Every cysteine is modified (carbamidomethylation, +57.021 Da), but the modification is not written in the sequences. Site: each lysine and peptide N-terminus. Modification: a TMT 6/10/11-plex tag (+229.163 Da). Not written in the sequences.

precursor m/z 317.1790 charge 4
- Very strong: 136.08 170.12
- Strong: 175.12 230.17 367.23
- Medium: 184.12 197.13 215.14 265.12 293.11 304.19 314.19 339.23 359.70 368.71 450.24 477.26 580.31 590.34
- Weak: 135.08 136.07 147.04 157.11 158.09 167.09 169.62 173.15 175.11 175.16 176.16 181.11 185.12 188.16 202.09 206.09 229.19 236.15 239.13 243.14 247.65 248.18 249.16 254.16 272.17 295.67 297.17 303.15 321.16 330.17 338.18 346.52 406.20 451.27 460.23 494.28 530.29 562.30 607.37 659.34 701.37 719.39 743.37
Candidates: {"HYELYRR": "99%"}
Mods: only the fixed ones
Precursor neutral mass: 1264.687 Da
Fragment matches: imm(Y) at 136.08, whole tag at 230.17, y(1) at 175.12, b(1) at 367.23, y(5)^2+ at 368.71, y(4)^2+ at 304.19, y(3)-NH3 at 477.26, y(6)^2+ at 450.24, a(1) at 339.23, b(1)^2+ at 184.12, int(YE-CO) at 265.12, y(5)-H2O^2+ at 359.70, y(4)-NH3 at 590.34, int(YE) at 293.11, y(2)-NH3 at 314.19, y(5)-NH3 at 719.39, y(1)-NH3 at 158.09, int(ELYR) at 562.30, y(3)^2+ at 247.65, y(3) at 494.28, b(2) at 530.29, b(3) at 659.34, y(1)-H2O at 157.11, y(4)-NH3^2+ at 295.67, int(YEL) at 406.20, y(3)-NH3^2+ at 239.13, y(4) at 607.37, b(3)^2+ at 330.17

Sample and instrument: The biological source of the sample is Homo sapiens. Sample details: material: lung tissue; clinical group: never-smoker lung adenocarcinoma without EGFR or ALK alteration; extract: tryptic peptides, high-pH reversed-phase fraction, global proteome; fraction: 16. Digested with trypsin. Spectra were acquired by HCD fragmentation; the instrument was Q Exactive.